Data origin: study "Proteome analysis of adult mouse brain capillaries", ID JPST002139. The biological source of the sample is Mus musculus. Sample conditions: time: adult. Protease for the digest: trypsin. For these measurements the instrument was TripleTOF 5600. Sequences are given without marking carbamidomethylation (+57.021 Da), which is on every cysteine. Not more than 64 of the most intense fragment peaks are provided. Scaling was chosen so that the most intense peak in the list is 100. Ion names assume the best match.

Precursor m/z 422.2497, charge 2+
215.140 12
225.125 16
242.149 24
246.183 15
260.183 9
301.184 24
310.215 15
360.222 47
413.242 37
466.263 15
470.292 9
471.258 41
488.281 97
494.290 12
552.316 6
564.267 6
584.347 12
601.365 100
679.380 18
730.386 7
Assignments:
246.183 y(2)
360.222 y(3)
488.281 y(4)
601.365 y(5)
301.184 y(5)++
471.258 y(4)-NH3
225.125 b(2)-H2O
466.263 b(4)-H2O
679.380 b(6)-H2O
215.140 a(2)
413.242 p-H2O++
242.149 IQ internal
Call: ELIQNVK
Est. probability: 0.98
PTMs: none; Theoretical neutral mass: 842.4862 Da; Precursor error: -1.6 ppm; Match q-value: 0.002; From protein: Laminin subunit beta-2 (Lamb2, Q61292); Organism: Mus musculus; Measured neutral mass: 842.485 Da; Order not shown by the fragments: E1-L2, V6-K7